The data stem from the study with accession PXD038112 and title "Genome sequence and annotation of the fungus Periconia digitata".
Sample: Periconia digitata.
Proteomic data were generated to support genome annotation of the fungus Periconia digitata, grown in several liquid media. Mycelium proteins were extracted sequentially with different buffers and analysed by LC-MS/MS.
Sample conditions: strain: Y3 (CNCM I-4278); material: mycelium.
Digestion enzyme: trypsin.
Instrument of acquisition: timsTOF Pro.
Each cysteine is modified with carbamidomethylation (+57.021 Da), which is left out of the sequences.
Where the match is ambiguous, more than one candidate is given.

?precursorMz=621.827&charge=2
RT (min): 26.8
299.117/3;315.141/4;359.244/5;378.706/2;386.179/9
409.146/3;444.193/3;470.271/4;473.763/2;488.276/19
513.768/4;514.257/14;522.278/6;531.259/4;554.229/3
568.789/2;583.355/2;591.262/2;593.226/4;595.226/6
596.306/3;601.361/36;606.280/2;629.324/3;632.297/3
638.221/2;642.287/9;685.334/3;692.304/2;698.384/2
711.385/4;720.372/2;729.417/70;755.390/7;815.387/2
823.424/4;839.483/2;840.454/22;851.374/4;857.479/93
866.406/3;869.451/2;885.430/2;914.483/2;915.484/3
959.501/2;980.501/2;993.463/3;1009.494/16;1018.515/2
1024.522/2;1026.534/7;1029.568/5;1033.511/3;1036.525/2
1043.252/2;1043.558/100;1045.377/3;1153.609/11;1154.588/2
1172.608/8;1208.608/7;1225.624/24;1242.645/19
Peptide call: AQWQQLEAIR
Reliability: firm
Runners-up: none found
Chemical formula: C55H87N17O16
Calculated mass: 1241.6517 Da
Intensity explained: 71%
Species: Periconia digitata
Precursor neutral mass: 1241.639 Da
Order taken from the database: A1-Q2, A8-R10
Fragment assignments: 1043.558 [y8] | 857.479 [y7] | 729.417 [y6] | 601.361 [y5] | 840.454 [y7-NH3] | 488.276 [y4] | 1242.645 [parent] | 1153.609 [y9-H2O] | 642.287 [b5] | 386.179 [b3] | 755.390 [b6] | 1026.534 [y8-NH3] | 522.278 [y8²⁺] | 359.244 [y3] | 513.768 [y8-NH3²⁺] | 470.271 [y4-H2O] | 315.141 [internal QW] | 866.406 [b7-H2O] | 583.355 [y5-H2O] | 839.483 [y7-H2O] | 1154.588 [y9-NH3]